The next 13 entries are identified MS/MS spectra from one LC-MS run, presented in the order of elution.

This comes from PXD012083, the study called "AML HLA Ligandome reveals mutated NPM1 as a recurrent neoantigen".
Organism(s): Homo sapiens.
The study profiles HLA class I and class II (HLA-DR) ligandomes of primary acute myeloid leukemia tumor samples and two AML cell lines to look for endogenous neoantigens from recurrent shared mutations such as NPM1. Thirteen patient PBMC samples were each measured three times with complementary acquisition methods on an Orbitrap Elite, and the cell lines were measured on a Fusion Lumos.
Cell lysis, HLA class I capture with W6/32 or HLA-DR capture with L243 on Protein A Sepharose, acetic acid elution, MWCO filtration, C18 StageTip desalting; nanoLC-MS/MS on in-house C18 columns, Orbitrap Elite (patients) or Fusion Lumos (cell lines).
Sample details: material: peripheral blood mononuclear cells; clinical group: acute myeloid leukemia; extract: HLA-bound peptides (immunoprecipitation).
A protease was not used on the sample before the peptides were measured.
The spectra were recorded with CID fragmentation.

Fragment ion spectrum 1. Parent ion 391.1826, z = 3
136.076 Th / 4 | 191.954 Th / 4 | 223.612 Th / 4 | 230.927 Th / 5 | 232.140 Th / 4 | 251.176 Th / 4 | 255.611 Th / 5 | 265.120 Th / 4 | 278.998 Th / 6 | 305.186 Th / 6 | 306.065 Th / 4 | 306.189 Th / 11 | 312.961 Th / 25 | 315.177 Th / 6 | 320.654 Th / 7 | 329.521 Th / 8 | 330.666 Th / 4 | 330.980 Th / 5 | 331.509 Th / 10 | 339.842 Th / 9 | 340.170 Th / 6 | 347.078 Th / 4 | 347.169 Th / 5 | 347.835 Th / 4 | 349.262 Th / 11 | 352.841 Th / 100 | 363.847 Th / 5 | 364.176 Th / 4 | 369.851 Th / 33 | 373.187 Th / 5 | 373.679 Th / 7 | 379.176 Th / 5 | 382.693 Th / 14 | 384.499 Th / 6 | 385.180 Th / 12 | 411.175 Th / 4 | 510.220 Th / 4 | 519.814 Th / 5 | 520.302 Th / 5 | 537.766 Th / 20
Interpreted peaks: 232.140 [y2 +GR]; 379.176 [y3 +M(+15.99)]; 510.220 [y4 +M]; 255.611 [y4(2+)]; 352.841 [y8(3+)]; 315.177 [y3-64]; 223.612 [y4-64(2+)]; 369.851 [prec-64(3+)]; 385.180 [prec-18(3+)]
Rank 1: DFRDKMM(+15.99)GR 85%
Measured neutral mass: 1170.526 Da

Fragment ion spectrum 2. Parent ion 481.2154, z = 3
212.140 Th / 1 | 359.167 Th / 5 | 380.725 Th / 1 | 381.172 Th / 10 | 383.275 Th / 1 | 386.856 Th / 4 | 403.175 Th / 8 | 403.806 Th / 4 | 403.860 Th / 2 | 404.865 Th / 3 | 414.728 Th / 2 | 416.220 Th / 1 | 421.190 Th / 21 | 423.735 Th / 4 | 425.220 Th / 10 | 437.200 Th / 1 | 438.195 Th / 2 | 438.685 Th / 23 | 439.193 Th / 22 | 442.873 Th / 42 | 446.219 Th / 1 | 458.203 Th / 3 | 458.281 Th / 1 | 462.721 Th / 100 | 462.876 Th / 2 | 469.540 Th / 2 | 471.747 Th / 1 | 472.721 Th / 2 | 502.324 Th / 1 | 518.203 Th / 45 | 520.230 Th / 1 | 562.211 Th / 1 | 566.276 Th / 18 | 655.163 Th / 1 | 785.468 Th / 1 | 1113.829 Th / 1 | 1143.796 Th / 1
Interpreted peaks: 566.276 [y4]; 462.721 [y7(2+) +SRD]; 520.230 [y8(2+) +D]; 442.873 [y10(3+) +MR]; 403.175 [b3 +DMR]; 518.203 [b4 +D]; 381.172 [b6(2+) +SR]; 438.685 [b7(2+) +D]; 359.167 [int(RDS)]
Rank 1: DMRDSRDPMYR 90%
Measured neutral mass: 1440.624 Da

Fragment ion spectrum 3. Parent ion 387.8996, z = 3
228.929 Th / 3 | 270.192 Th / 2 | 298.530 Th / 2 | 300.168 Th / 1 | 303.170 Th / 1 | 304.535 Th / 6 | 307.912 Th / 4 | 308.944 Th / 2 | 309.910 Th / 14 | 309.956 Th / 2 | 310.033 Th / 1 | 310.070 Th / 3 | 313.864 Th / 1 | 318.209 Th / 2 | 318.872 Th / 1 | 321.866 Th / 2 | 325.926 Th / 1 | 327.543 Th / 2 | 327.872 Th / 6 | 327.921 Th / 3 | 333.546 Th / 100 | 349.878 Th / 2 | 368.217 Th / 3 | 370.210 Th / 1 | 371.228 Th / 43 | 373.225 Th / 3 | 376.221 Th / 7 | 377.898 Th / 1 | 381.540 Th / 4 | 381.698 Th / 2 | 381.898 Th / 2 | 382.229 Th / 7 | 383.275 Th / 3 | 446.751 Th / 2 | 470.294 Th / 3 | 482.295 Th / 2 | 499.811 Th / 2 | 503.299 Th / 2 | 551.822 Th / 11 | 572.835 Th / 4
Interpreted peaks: 446.751 [y7(2+)]; 503.299 [y8(2+) +L]; 270.192 [b2 +RL]; 383.275 [b3 +L]; 381.698 [y6-17(2+)]; 482.295 [b8-17(2+)]; 381.898 [prec-18(3+)]; 382.229 [prec-17(3+)]
Rank 1: RLLPTRRSY 90%
Measured neutral mass: 1160.677 Da

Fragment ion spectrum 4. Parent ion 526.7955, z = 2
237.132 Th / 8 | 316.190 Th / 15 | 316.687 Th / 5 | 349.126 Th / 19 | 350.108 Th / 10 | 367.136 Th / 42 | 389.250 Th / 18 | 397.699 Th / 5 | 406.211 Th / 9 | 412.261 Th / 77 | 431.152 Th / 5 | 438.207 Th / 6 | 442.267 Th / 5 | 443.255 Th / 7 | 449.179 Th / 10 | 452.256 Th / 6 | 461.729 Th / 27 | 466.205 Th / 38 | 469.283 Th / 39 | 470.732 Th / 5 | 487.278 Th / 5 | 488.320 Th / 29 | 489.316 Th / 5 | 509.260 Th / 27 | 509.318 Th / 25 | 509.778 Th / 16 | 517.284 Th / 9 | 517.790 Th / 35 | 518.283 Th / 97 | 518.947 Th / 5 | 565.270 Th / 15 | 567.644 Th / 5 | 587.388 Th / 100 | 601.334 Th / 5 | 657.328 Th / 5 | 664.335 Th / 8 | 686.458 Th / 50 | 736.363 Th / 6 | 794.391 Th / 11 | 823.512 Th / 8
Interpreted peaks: 389.250 [y3 +LTR]; 488.320 [y4 +V]; 587.388 [y5 +V]; 686.458 [y6 +V]; 823.512 [y7 +H]; 412.261 [y7(2+)]; 469.283 [y8(2+) +N]; 367.136 [b3 +DNH]; 466.205 [b4 +V]; 565.270 [b5 +V]; 664.335 [b6 +V]; 349.126 [b3-18]; 350.108 [b3-17]; 449.179 [b4-17]; 438.207 [a4]; 517.790 [prec-18(2+)]; 518.283 [prec-17(2+)]
Rank 1: DNHVVVLTR 99%
Measured neutral mass: 1051.576 Da

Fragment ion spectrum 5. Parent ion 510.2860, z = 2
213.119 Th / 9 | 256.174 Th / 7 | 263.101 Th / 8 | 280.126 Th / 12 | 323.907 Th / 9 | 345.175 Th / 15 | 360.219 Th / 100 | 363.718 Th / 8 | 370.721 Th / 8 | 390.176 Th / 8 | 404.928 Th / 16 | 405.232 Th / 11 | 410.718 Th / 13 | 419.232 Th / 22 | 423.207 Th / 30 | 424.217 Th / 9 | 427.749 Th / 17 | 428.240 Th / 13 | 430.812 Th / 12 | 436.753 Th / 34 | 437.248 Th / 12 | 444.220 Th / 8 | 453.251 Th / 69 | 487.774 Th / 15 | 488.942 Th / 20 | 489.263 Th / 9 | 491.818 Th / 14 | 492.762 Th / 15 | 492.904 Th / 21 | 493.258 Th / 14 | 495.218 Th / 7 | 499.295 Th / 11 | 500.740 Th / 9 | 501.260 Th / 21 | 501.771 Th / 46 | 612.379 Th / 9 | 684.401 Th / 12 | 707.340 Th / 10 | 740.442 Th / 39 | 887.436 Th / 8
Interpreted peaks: 280.126 [y2 +NF]; 256.174 [b2 +VR]; 499.295 [b4 +KD]; 612.379 [b5 +L]; 740.442 [b6 +Q]; 370.721 [b6(2+)]; 427.749 [b7(2+) +N]; 263.101 [y2-17]; 390.176 [y3-18]; 419.232 [b7-17(2+)]; 501.771 [prec-17(2+)]
Rank 1: VRKDLQNF 99%
Measured neutral mass: 1018.557 Da

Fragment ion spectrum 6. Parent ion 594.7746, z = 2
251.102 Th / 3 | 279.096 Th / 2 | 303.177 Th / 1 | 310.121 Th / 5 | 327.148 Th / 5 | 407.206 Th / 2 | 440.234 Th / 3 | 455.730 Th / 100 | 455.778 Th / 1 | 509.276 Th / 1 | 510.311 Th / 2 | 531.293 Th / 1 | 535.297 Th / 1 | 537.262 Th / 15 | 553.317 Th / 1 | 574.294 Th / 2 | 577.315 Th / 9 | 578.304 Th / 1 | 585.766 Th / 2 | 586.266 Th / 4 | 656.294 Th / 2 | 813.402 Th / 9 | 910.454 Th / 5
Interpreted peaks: 303.177 [y2 +QR]; 440.234 [y3 +H]; 813.402 [y6 +PEF]; 407.206 [y6(2+)]; 910.454 [y7 +P]; 455.730 [y7(2+)]; 537.262 [y8(2+) +Y]; 279.096 [b2 +DY]; 251.102 [a2]; 585.766 [prec-18(2+)]; 586.266 [prec-17(2+)]
Rank 1: DYPPEFHQR 99%
Measured neutral mass: 1187.535 Da

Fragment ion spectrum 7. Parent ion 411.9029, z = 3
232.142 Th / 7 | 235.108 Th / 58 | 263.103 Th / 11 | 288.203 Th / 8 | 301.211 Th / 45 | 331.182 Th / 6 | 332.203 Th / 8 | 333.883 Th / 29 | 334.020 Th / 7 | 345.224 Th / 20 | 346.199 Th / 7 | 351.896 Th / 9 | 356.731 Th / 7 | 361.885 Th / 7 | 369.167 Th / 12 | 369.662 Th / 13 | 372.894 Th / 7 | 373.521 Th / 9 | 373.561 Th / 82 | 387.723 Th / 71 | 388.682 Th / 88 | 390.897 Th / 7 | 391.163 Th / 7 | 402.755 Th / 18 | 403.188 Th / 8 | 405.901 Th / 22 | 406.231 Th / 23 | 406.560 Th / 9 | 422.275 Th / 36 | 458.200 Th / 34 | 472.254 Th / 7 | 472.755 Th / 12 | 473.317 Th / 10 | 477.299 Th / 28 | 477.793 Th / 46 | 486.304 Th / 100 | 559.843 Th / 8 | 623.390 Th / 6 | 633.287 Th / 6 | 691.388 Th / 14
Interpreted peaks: 232.142 [y2 +GR]; 345.224 [y3 +I]; 473.317 [y4 +K]; 301.211 [y5(2+) +K]; 422.275 [y7(2+) +IE]; 486.304 [y8(2+) +Q]; 559.843 [y9(2+) +F]; 373.561 [y9(3+)]; 263.103 [b2 +DF]; 391.163 [b3 +Q]; 633.287 [b5 +IE]; 356.731 [y6-18(2+)]; 477.299 [y8-18(2+)]; 477.793 [y8-17(2+)]; 235.108 [a2]; 405.901 [prec-18(3+)]; 406.231 [prec-17(3+)]
Rank 1: DFQIEKKIGR 99%
Measured neutral mass: 1232.687 Da

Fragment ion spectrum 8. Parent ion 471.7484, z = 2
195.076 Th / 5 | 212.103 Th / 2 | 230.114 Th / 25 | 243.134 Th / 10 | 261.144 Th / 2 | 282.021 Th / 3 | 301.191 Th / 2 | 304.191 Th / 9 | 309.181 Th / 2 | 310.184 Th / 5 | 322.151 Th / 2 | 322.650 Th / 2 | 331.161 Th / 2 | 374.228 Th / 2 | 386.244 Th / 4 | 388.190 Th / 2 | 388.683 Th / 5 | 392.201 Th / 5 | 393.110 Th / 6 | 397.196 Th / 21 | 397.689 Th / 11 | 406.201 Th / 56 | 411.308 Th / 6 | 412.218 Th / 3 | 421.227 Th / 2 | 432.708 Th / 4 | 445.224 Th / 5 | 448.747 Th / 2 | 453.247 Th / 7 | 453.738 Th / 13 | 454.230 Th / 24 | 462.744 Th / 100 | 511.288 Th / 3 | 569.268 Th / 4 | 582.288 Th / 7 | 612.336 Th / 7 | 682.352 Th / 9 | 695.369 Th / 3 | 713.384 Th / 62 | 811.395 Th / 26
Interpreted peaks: 261.144 [y2 +EL]; 374.228 [y3 +L]; 511.288 [y4 +H]; 612.336 [y5 +T]; 713.384 [y6 +T]; 421.227 [y7(2+) +Q]; 230.114 [b2 +TQ]; 331.161 [b3 +T]; 569.268 [b5 +TH]; 682.352 [b6 +L]; 811.395 [b7 +E]; 406.201 [b7(2+)]; 243.134 [y2-18]; 695.369 [y6-18]; 412.218 [y7-18(2+)]; 212.103 [b2-18]; 397.196 [b7-18(2+)]; 397.689 [b7-17(2+)]; 462.744 [prec-18(2+)]; 453.247 [int(TTHL)]
Rank 1: TQTTHLEL 99%
Measured neutral mass: 941.482 Da

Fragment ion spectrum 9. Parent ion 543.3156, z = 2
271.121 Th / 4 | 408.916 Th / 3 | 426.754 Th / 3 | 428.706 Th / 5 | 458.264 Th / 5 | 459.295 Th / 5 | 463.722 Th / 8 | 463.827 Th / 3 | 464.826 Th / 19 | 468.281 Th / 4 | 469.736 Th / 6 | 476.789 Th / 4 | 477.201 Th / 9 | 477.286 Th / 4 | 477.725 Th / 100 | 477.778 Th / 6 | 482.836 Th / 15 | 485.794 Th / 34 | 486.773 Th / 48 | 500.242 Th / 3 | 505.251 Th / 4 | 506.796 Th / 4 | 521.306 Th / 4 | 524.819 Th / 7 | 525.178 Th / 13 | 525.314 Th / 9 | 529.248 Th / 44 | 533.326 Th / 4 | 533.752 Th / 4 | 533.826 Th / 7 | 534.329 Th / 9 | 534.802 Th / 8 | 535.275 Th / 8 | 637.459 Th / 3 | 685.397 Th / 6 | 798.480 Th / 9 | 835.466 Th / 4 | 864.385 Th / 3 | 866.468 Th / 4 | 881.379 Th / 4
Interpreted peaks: 685.397 [y7]; 798.480 [y8 +L]; 458.264 [b4]; 477.778 [b9(2+)]; 271.121 [b2-17]; 866.468 [b8-17]; 534.802 [prec-17(2+)]
Rank 1: MRLGPRTAAL 90%
Measured neutral mass: 1084.617 Da

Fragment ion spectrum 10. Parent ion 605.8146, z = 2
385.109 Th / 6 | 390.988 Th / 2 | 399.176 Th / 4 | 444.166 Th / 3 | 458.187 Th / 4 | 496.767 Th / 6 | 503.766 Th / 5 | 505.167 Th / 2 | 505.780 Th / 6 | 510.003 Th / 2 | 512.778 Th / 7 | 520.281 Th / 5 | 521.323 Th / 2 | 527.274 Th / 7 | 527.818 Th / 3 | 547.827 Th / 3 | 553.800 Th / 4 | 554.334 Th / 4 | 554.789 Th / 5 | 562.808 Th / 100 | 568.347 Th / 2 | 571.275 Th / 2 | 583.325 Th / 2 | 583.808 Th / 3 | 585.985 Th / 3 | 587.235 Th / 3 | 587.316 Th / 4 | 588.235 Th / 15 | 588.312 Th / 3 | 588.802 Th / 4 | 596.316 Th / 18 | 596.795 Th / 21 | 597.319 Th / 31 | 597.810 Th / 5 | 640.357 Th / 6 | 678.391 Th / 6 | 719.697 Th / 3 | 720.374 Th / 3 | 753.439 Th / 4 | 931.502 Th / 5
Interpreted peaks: 399.176 [y3 +HGW]; 527.274 [y4 +K]; 640.357 [y5 +L]; 753.439 [y6 +L]; 505.780 [y8(2+) +EQ]; 458.187 [b4]; 571.275 [b5 +L]; 503.766 [b9(2+)]; 496.767 [y8-18(2+)]; 931.502 [b8-18]
Rank 1: AEEQLLKHGW 99%
Measured neutral mass: 1209.615 Da

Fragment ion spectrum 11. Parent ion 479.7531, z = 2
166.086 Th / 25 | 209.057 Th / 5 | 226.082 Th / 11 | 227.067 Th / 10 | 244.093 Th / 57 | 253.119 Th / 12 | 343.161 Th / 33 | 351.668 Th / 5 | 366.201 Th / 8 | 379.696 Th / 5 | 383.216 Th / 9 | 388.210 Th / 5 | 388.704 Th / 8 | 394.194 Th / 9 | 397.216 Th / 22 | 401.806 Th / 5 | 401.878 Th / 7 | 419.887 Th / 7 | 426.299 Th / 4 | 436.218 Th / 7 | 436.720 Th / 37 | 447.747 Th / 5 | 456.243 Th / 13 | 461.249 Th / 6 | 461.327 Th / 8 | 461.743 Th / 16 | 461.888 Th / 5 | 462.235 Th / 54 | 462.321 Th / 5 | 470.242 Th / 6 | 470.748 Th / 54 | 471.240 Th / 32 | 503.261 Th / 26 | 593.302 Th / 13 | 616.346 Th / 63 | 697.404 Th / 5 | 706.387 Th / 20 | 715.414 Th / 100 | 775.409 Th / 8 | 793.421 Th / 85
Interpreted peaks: 166.086 [y1 +F]; 253.119 [y2 +S]; 366.201 [y3 +L]; 503.261 [y4 +H]; 616.346 [y5 +L]; 715.414 [y6 +V]; 244.093 [b2 +DQ]; 343.161 [b3 +V]; 456.243 [b4 +L]; 593.302 [b5 +H]; 706.387 [b6 +L]; 793.421 [b7 +S]; 397.216 [b7(2+)]; 697.404 [y6-18]; 226.082 [b2-18]; 227.067 [b2-17]; 775.409 [b7-18]; 388.210 [b7-18(2+)]; 388.704 [b7-17(2+)]; 470.748 [prec-18(2+)]; 471.240 [prec-17(2+)]
Rank 1: DQVLHLSF 99%
Measured neutral mass: 957.492 Da

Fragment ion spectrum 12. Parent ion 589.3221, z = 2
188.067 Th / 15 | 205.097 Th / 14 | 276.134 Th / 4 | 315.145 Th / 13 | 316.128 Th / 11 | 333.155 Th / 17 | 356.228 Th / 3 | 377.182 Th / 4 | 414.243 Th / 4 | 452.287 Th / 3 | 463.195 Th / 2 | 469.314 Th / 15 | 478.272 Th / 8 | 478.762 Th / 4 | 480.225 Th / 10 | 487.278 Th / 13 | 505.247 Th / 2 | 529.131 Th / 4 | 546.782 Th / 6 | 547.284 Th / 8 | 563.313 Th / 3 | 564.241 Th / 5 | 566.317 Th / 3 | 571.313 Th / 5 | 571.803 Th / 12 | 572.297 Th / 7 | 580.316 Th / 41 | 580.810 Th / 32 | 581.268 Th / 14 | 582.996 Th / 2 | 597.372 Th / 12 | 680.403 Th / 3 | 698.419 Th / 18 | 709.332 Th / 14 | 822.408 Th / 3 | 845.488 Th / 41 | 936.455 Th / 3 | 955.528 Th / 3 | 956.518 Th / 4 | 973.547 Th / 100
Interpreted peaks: 205.097 [y1 +W]; 333.155 [y2 +Q]; 480.225 [y3 +F]; 581.268 [y4 +T]; 709.332 [y5 +Q]; 822.408 [y6 +L]; 936.455 [y7 +N]; 356.228 [b3 +KLN]; 469.314 [b4 +L]; 597.372 [b5 +Q]; 698.419 [b6 +T]; 845.488 [b7 +F]; 973.547 [b8 +Q]; 487.278 [b8(2+)]; 315.145 [y2-18]; 316.128 [y2-17]; 463.195 [y3-17]; 564.241 [y4-17]; 452.287 [b4-17]; 680.403 [b6-18]; 414.243 [b7-18(2+)]; 955.528 [b8-18]; 956.518 [b8-17]; 478.272 [b8-18(2+)]; 478.762 [b8-17(2+)]; 580.316 [prec-18(2+)]; 580.810 [prec-17(2+)]; 276.134 [int(FQ)]; 377.182 [int(QTF)]
Rank 1: KLNLQTFQW 99%
Measured neutral mass: 1176.630 Da

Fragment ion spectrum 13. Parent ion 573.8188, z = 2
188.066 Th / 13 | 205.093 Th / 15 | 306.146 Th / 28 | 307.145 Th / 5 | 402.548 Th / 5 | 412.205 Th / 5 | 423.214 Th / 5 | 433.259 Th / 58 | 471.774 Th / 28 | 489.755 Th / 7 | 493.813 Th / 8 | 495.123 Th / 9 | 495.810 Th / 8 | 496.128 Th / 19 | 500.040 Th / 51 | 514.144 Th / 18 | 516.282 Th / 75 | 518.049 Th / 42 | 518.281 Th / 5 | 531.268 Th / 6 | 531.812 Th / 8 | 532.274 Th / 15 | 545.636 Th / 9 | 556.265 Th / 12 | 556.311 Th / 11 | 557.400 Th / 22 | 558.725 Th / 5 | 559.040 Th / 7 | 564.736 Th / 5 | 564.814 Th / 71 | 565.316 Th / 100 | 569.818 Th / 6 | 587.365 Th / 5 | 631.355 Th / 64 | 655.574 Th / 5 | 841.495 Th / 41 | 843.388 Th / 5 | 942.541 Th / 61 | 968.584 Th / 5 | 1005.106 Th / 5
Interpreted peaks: 306.146 [y2 +TW]; 516.282 [y4 +PL]; 631.355 [b5]; 841.495 [b7 +PL]; 942.541 [b8 +T]; 471.774 [b8(2+)]; 564.814 [prec-18(2+)]
Rank 1: RVFDLPLTW 99%
Measured neutral mass: 1145.623 Da